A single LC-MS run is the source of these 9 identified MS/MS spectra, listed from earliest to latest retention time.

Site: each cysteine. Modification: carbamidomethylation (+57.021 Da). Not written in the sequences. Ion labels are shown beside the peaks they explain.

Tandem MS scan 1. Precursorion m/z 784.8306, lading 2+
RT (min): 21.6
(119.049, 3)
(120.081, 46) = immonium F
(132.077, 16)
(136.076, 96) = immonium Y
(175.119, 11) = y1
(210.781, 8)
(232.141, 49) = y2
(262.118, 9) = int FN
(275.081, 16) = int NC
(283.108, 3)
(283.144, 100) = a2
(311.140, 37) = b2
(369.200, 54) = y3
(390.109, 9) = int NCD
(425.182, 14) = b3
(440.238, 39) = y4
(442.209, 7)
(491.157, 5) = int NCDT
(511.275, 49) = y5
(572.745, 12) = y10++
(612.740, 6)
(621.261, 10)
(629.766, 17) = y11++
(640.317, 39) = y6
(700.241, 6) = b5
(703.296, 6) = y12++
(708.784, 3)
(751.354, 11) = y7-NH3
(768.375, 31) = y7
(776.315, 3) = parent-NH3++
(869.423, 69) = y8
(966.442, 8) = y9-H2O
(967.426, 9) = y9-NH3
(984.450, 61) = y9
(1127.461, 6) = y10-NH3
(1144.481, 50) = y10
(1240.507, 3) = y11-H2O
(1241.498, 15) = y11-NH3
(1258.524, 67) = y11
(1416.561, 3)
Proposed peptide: YFNCDTQEAAHGR (secure)
PTMs: only the fixed ones
Molecular formula: C65H93N21O23S
Calculated monoisotopic mass: 1567.6474 Da
Share of listed intensity explained: 94%
Bond coverage: 12 of 12
Species: Clostridioides difficile
Residues whose order the peaks leave open: none

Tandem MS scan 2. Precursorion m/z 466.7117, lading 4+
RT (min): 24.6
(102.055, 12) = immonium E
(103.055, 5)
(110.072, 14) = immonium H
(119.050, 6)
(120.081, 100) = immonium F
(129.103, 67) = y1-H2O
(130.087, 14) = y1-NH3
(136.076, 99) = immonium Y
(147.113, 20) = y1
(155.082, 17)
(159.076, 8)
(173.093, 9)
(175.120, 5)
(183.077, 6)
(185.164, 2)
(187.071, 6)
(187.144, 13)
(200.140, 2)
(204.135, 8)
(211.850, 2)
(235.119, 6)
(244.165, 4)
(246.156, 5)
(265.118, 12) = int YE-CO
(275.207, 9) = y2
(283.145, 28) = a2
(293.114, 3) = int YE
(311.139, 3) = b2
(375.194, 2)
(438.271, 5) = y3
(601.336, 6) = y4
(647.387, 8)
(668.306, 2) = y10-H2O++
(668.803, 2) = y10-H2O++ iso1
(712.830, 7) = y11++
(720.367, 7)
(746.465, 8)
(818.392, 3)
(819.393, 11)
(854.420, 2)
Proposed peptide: FYEAEENHQDYYKK (probable)
PTMs: none
Molecular formula: C85H114N20O28
Calculated monoisotopic mass: 1862.8111 Da
Share of listed intensity explained: 73%
Bond coverage: 6 of 13
Species: Clostridioides difficile
Residues whose order the peaks leave open: F1-Y2, A4-D10

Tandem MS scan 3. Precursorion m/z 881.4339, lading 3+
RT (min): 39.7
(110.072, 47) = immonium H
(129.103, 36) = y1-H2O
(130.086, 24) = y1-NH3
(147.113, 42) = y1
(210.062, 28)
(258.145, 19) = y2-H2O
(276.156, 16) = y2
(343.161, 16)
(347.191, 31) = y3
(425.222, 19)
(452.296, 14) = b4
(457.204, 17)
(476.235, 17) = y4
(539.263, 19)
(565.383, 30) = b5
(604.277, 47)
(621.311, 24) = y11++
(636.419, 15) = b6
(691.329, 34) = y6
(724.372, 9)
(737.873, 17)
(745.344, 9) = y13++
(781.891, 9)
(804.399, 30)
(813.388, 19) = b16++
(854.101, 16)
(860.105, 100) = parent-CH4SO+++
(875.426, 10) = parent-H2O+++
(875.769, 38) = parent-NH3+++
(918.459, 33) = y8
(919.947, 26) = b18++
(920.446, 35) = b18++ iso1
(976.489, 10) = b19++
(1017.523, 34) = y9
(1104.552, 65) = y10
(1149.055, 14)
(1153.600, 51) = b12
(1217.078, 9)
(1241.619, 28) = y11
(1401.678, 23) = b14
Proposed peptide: RVPVIAGSGSNDTM(+15.99)HSVNLSQEAEK (secure)
PTMs: oxidation on M14
Molecular formula: C108H180N34O41S
Calculated monoisotopic mass: 2641.2766 Da
Share of listed intensity explained: 77%
Bond coverage: 14 of 24
Species: Clostridioides difficile
Residues whose order the peaks leave open: R1-V4, G7-D12, T13-M14, S20-Q21

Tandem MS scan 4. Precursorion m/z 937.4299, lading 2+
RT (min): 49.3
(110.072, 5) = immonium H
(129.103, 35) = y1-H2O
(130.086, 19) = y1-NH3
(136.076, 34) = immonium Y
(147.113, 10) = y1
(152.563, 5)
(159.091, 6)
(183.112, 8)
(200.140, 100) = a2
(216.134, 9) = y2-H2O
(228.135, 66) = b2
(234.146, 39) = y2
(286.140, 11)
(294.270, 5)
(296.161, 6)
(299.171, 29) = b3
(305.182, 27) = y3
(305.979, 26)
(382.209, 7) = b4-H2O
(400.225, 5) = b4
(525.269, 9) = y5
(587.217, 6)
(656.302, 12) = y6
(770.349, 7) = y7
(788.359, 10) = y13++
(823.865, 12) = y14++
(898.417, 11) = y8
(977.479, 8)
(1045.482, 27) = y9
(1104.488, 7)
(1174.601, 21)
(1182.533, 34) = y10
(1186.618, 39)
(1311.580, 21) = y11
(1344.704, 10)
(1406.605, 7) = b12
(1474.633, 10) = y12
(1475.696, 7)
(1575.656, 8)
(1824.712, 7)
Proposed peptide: NIATYEHFQNMGYASK (secure)
PTMs: none
Molecular formula: C83H120N22O26S
Calculated monoisotopic mass: 1872.8465 Da
Share of listed intensity explained: 76%
Bond coverage: 14 of 15
Species: Clostridioides difficile
Residues whose order the peaks leave open: N1-I2

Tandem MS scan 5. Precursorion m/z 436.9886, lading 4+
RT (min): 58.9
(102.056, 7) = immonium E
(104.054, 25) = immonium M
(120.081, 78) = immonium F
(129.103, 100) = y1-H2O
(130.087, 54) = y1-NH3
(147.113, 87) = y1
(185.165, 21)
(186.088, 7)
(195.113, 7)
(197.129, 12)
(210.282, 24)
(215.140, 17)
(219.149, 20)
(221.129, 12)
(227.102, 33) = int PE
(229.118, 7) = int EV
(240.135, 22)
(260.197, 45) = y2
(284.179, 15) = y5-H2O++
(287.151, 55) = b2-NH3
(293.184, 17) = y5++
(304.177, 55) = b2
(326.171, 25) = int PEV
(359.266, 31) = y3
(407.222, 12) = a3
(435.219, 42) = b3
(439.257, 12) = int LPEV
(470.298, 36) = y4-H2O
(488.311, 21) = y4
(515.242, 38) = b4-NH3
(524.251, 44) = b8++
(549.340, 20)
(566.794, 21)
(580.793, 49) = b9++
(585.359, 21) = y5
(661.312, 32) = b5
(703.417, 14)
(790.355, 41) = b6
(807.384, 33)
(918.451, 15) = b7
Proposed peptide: FRMPEEKELPEVIK (secure)
PTMs: none
Molecular formula: C79H129N19O23S
Calculated monoisotopic mass: 1743.9229 Da
Share of listed intensity explained: 81%
Bond coverage: 11 of 13
Species: Clostridioides difficile
Residues whose order the peaks leave open: F1-R2, P4-E5

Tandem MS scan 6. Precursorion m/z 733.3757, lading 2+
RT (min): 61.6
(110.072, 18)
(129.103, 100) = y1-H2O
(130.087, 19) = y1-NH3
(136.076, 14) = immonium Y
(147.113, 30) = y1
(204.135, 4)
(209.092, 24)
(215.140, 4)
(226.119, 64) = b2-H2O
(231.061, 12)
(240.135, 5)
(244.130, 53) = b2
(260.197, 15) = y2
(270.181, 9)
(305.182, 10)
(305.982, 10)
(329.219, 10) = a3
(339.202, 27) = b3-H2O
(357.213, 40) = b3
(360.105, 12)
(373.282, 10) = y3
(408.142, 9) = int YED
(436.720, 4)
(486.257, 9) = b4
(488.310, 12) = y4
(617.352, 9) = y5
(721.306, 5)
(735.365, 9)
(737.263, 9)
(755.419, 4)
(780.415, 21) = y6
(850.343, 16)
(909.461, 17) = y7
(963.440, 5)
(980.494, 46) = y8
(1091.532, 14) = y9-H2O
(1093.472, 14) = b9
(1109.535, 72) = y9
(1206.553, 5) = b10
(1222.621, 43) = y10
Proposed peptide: DKIEAEYEDLIK (secure)
PTMs: none
Molecular formula: C65H104N14O24
Calculated monoisotopic mass: 1464.7348 Da
Share of listed intensity explained: 80%
Bond coverage: 10 of 11
Species: Clostridioides difficile
Residues whose order the peaks leave open: D1-K2

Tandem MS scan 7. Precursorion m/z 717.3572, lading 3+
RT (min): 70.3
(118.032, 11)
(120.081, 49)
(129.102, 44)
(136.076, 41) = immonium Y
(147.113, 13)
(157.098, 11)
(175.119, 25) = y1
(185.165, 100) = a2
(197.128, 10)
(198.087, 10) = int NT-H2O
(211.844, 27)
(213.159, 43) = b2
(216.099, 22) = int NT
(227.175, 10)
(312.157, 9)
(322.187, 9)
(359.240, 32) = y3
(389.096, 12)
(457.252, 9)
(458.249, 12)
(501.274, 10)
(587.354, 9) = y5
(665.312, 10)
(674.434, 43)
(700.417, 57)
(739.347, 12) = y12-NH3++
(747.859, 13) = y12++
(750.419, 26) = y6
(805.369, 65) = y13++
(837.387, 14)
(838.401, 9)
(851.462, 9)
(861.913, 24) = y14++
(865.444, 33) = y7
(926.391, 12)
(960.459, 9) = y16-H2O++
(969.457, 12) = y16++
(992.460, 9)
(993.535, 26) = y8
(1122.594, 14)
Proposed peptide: IVNTLDENEEKDYLDALR (secure)
PTMs: none
Molecular formula: C92H148N24O35
Calculated monoisotopic mass: 2149.0539 Da
Share of listed intensity explained: 55%
Bond coverage: 10 of 17
Species: Clostridioides difficile
Residues whose order the peaks leave open: I1-V2, N3-T4, E7-E10, L14-D15, A16-L17

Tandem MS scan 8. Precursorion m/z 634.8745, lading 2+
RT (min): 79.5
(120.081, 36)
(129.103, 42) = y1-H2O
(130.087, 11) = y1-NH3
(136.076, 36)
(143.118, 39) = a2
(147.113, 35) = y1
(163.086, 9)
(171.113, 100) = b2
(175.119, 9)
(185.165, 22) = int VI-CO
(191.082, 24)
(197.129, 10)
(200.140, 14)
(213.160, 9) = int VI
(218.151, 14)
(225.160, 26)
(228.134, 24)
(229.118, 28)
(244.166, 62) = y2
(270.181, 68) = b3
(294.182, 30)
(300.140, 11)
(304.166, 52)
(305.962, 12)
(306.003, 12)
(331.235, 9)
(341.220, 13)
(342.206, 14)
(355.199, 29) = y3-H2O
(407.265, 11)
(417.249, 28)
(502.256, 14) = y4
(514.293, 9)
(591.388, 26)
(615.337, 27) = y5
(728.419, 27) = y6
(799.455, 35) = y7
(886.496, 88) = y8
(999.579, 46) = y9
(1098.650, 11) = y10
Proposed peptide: VAVISAILEEPK (secure)
PTMs: none
Molecular formula: C58H101N13O18
Calculated monoisotopic mass: 1267.7388 Da
Share of listed intensity explained: 59%
Bond coverage: 9 of 11
Species: Clostridioides difficile
Residues whose order the peaks leave open: V1-A2

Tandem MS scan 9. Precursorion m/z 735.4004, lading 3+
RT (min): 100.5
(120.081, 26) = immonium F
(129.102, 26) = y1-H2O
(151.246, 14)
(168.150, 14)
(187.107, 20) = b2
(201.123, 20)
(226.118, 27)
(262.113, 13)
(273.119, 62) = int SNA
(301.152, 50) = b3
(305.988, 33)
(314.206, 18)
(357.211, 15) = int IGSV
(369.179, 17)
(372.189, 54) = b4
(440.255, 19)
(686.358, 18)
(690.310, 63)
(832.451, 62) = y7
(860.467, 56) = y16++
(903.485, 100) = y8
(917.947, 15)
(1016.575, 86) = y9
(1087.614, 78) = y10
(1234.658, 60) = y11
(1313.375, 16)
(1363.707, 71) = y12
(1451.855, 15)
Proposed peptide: VSNAIGSVIEFALATDDVVRK (secure)
PTMs: none
Molecular formula: C97H162N26O32
Calculated monoisotopic mass: 2203.1848 Da
Share of listed intensity explained: 72%
Bond coverage: 10 of 20
Species: Clostridioides difficile
Residues whose order the peaks leave open: V1-S2, G6-I9, T15-K21

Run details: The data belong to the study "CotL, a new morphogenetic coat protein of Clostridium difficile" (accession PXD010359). The sample analysed here came from Clostridioides difficile 630. Spore protein pellets in 8 M urea/100 mM NH4HCO3, sonicated, reduced (TCEP), alkylated (iodoacetamide), digested with Lys-C then trypsin, C18 desalted; nLC-1000 coupled to Q Exactive HF, DDA. Proteins were cut into peptides with trypsin. Spectra were recorded on Q Exactive HF using HCD fragmentation.